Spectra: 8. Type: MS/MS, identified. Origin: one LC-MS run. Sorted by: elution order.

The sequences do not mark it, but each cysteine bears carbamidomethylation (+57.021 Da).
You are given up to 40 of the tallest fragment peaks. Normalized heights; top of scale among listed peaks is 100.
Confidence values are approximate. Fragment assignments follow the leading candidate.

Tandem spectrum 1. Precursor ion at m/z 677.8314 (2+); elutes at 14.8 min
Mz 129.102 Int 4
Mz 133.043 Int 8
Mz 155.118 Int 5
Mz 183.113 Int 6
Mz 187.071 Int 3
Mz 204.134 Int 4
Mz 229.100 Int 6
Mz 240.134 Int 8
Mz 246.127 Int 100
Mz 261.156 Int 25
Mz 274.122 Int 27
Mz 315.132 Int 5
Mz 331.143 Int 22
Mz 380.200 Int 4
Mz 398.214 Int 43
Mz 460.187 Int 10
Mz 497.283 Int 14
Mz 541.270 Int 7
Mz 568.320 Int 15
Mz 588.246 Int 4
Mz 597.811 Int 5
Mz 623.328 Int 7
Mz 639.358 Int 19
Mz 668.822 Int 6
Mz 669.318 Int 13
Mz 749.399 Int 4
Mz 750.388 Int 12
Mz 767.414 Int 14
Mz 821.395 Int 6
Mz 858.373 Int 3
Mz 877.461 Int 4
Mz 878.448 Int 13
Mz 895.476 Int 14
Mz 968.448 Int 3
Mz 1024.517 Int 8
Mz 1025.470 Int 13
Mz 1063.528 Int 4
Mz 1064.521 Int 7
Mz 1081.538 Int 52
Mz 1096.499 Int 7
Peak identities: 204.13 -> y2 +GK; 261.16 -> y3 +G; 398.21 -> y4 +H; 497.28 -> y5 +V; 568.32 -> y6 +A; 639.36 -> y7 +A; 767.41 -> y8 +Q; 895.48 -> y9 +Q; 1024.52 -> y10 +E; 1081.54 -> y11 +G; 541.27 -> y11^2+; 597.81 -> y12^2+ +L; 274.12 -> b2 +CL; 331.14 -> b3 +G; 460.19 -> b4 +E; 588.25 -> b5 +Q; 858.37 -> b8 +QAA; 129.10 -> y1-H2O; 750.39 -> y8-NH3; 878.45 -> y9-NH3; 1063.53 -> y11-H2O; 1064.52 -> y11-NH3; 133.04 -> a1; 246.13 -> a2; 668.82 -> parent-H2O^2+; 669.32 -> parent-NH3^2+; 187.07 -> int GE; 315.13 -> int GEQ
Possible peptides:
  CLGEQQAAVHGGK | 99%
PTMs: only the fixed ones
Order not shown by the fragments: G12-K13

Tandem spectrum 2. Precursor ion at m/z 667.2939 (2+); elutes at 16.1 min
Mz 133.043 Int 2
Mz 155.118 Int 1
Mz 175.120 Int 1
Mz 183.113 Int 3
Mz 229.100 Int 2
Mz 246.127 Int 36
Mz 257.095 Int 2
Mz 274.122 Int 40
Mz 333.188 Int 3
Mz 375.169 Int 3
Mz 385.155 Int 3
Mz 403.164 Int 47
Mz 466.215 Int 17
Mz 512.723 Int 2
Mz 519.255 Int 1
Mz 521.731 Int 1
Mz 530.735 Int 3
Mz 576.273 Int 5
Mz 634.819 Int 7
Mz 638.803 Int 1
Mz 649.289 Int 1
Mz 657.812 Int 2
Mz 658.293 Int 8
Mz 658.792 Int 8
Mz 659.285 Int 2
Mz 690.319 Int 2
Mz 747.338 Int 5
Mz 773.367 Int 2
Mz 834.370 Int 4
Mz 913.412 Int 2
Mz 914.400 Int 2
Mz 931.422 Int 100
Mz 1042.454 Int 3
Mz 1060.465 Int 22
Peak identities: 175.12 -> y1 +R; 333.19 -> y3 +GT; 519.26 -> y5 +GE; 576.27 -> y6 +G; 690.32 -> y7 +N; 747.34 -> y8 +G; 834.37 -> y9 +S; 931.42 -> y10 +P; 466.22 -> y10^2+; 1060.47 -> y11 +E; 530.74 -> y11^2+; 274.12 -> b2 +CL; 403.16 -> b3 +E; 913.41 -> y10-H2O; 914.40 -> y10-NH3; 1042.45 -> y11-H2O; 521.73 -> y11-H2O^2+; 385.16 -> b3-H2O; 133.04 -> a1; 246.13 -> a2; 375.17 -> a3; 658.29 -> parent-H2O^2+; 658.79 -> parent-H2O^2+ isotope
Possible peptides:
  CLEPSGNGGEGTR | 99%
PTMs: only the fixed ones
Order not shown by the fragments: C1-L2, G9-E10, G11-T12

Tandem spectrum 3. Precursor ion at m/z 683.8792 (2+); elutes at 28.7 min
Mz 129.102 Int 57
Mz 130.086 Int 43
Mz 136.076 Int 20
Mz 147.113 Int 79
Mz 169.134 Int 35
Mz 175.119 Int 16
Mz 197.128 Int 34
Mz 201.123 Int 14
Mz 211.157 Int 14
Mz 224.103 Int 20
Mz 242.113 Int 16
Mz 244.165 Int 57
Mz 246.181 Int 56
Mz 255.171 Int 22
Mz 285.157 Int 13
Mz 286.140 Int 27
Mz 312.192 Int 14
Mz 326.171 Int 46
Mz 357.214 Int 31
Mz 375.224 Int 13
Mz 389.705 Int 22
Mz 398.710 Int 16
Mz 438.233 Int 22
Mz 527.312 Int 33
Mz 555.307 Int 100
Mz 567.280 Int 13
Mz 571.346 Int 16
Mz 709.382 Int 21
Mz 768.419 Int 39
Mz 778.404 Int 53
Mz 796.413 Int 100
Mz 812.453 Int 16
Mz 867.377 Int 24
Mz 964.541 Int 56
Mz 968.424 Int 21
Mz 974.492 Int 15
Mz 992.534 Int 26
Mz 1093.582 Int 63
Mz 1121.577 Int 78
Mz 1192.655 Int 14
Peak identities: 147.11 -> y1 +K; 246.18 -> y2 +V; 375.22 -> y3 +E; 571.35 -> y5 +PV; 812.45 -> y8 +PGS; 555.31 -> b5; 709.38 -> b7 +PG; 796.41 -> b8 +S; 398.71 -> b8^2+; 992.53 -> b10 +PV; 1121.58 -> b11 +E; 129.10 -> y1-H2O; 130.09 -> y1-NH3; 357.21 -> y3-H2O; 778.40 -> b8-H2O; 389.71 -> b8-H2O^2+; 438.23 -> b9-H2O^2+; 527.31 -> a5; 768.42 -> a8; 964.54 -> a10; 1093.58 -> a11; 169.13 -> int VP-CO; 197.13 -> int VP; 224.10 -> int PGS-H2O; 242.11 -> int PGS; 326.17 -> int PVE; 567.28 -> int PGSPVE
Possible peptides:
  RVPAMPGSPVEVK | 99%
PTMs: none
Order not shown by the fragments: R1-M5, P6-G7, P9-V10

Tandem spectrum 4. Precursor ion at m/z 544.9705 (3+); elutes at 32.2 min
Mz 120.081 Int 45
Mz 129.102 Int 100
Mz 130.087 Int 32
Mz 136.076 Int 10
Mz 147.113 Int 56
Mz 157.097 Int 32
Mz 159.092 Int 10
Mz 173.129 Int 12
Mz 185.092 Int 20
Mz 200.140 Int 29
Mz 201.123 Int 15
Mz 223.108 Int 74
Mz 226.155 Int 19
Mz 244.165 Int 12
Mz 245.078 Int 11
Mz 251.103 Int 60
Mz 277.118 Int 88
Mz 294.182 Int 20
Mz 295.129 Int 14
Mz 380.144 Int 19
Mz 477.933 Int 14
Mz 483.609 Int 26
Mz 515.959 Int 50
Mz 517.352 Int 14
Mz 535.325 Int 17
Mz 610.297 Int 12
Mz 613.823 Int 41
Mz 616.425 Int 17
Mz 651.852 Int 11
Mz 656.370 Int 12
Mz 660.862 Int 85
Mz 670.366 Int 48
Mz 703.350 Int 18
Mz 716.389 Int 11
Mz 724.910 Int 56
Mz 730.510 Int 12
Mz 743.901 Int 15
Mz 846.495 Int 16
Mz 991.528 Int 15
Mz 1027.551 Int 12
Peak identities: 147.11 -> y1 +K; 294.18 -> y2 +F; 660.86 -> y11^2+; 724.91 -> y12^2+ +K; 483.61 -> y12^3+; 515.96 -> y13^3+ +P; 185.09 -> b2 +SP; 157.10 -> b3^2+ +K; 613.82 -> b11^2+; 670.37 -> b12^2+ +L; 743.90 -> b13^2+ +F; 129.10 -> y1-H2O; 130.09 -> y1-NH3; 651.85 -> y11-H2O^2+; 120.08 -> imm. F
Possible peptides:
  SPKGLELERSELFK | 90%
PTMs: none
Order not shown by the fragments: G4-E11

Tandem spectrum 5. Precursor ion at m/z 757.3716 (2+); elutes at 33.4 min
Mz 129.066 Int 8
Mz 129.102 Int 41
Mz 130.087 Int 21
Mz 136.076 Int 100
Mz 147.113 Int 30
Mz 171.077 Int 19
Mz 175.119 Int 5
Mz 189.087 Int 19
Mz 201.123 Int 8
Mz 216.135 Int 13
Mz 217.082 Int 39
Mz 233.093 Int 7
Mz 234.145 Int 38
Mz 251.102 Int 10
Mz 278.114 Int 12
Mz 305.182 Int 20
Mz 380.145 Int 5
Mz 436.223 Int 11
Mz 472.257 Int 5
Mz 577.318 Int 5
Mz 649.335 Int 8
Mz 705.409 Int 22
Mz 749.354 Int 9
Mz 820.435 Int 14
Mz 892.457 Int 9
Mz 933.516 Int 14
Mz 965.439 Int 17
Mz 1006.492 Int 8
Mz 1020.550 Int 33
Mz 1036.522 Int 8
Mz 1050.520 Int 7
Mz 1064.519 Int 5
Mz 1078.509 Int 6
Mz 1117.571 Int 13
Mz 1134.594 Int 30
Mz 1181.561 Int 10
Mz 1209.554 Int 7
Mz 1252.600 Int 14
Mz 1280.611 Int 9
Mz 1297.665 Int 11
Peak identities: 147.11 -> y1 +K; 234.15 -> y2 +S; 305.18 -> y3 +A; 436.22 -> y4 +M; 705.41 -> y6 +RI; 820.44 -> y7 +D; 933.52 -> y8 +L; 1020.55 -> y9 +S; 1134.59 -> y10 +N; 1297.67 -> y11 +Y; 649.34 -> y11^2+; 217.08 -> b2 +TD; 380.15 -> b3 +Y; 965.44 -> b8; 1078.51 -> b9 +I; 1209.55 -> b10 +M; 129.10 -> y1-H2O; 130.09 -> y1-NH3; 216.14 -> y2-H2O; 1117.57 -> y10-NH3; 189.09 -> a2; 1050.52 -> a9; 1181.56 -> a10; 201.12 -> int SL; 278.11 -> int YN; 136.08 -> imm. Y
Possible peptides:
  TDYNSLDRIMASK | 99%
PTMs: none
Order not shown by the fragments: T1-D2

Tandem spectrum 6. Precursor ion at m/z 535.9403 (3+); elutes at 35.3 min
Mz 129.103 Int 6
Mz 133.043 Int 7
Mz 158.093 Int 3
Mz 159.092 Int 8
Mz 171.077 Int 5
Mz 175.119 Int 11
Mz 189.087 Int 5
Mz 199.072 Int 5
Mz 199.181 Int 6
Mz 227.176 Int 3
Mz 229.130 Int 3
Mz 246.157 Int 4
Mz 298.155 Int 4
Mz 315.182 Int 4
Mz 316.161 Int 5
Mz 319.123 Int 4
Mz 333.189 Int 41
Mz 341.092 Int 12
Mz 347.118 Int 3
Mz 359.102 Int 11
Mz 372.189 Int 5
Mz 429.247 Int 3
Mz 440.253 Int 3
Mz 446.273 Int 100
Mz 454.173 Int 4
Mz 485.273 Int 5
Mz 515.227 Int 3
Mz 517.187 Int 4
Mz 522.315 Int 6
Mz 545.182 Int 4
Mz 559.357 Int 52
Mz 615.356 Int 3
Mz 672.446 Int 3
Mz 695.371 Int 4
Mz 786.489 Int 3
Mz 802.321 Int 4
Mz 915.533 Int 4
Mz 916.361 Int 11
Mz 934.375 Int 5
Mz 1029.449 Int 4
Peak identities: 175.12 -> y1 +R; 246.16 -> y2 +A; 333.19 -> y3 +S; 446.27 -> y4 +L; 559.36 -> y5 +L; 672.45 -> y6 +I; 786.49 -> y7 +N; 915.53 -> y8 +E; 522.32 -> y9^2+ +K; 615.36 -> y10^2+ +W; 695.37 -> y11^2+ +C; 934.38 -> b7; 158.09 -> y1-NH3; 229.13 -> y2-NH3; 315.18 -> y3-H2O; 316.16 -> y3-NH3; 429.25 -> y4-NH3; 199.07 -> b2-H2O; 359.10 -> b3-H2O; 545.18 -> b4-H2O; 802.32 -> b6-H2O; 916.36 -> b7-H2O; 1029.45 -> b8-H2O; 515.23 -> b8-H2O^2+; 189.09 -> a2; 199.18 -> int IL-CO; 227.18 -> int IL; 319.12 -> int CW-CO; 347.12 -> int CW; 372.19 -> int KEN; 485.27 -> int KENI; 133.04 -> imm. C(cam); 159.09 -> imm. W
Possible peptides:
  ESCWKENILLSAR | 99%
PTMs: only the fixed ones
Order not shown by the fragments: E1-S2

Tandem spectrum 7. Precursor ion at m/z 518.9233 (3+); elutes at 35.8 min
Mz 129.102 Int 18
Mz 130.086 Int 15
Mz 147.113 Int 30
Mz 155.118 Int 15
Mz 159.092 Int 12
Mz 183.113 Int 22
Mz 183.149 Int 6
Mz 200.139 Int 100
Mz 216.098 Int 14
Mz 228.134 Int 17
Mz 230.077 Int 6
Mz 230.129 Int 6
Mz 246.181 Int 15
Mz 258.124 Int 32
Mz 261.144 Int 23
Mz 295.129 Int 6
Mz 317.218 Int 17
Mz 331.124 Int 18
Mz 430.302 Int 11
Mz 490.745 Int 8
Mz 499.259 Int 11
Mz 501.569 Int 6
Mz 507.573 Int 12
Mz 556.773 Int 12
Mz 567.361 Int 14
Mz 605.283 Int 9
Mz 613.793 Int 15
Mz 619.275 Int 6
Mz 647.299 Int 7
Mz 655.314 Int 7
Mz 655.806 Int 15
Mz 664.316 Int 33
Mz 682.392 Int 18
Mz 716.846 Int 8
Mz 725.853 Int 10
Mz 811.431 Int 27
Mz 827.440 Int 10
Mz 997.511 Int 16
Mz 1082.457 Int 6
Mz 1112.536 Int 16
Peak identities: 147.11 -> y1 +K; 246.18 -> y2 +V; 317.22 -> y3 +A; 430.30 -> y4 +L; 567.36 -> y5 +H; 682.39 -> y6 +D; 811.43 -> y7 +E; 997.51 -> y8 +W; 499.26 -> y8^2+; 1112.54 -> y9 +D; 556.77 -> y9^2+; 613.79 -> y10^2+ +N; 664.32 -> y11^2+ +T; 228.13 -> b2 +NL; 129.10 -> y1-H2O; 130.09 -> y1-NH3; 490.75 -> y8-NH3^2+; 605.28 -> y10-NH3^2+; 655.31 -> y11-H2O^2+; 655.81 -> y11-NH3^2+; 200.14 -> a2; 216.10 -> int TN; 230.08 -> int ND; 331.12 -> int TND; 159.09 -> imm. W
Possible peptides:
  NLTNDWEDHLAVK | 99%
PTMs: none
Order not shown by the fragments: N1-L2

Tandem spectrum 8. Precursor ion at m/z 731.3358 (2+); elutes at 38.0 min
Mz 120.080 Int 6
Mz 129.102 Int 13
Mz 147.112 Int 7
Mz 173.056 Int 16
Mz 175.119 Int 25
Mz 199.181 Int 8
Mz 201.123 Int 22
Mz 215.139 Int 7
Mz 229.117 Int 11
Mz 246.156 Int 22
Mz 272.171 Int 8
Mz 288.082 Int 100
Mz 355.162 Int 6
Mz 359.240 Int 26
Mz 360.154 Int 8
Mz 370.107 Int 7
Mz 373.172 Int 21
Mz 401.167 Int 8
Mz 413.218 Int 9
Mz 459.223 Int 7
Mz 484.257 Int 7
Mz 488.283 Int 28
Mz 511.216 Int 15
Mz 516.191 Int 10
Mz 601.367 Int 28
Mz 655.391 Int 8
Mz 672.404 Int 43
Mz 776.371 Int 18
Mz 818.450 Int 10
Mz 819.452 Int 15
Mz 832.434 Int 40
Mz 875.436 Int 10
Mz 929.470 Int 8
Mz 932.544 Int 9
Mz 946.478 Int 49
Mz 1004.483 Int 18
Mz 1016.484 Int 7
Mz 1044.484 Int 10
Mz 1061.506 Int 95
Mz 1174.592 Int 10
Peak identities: 175.12 -> y1 +R; 246.16 -> y2 +A; 359.24 -> y3 +L; 488.28 -> y4 +E; 601.37 -> y5 +L; 672.40 -> y6 +A; 832.43 -> y7 +C; 946.48 -> y8 +N; 1061.51 -> y9 +D; 1174.59 -> y10 +I; 173.06 -> b2 +DG; 288.08 -> b3 +D; 401.17 -> b4 +I; 516.19 -> b5 +D; 1044.48 -> y9-NH3; 373.17 -> a4; 201.12 -> int DI-CO; 229.12 -> int DI
Possible peptides:
  DGDIDNCALELAR | 99%
PTMs: only the fixed ones
Order not shown by the fragments: D1-G2

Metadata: Sample conditions: run type: standard. Precursors were fragmented using HCD. These are synthetic peptides, not a digest.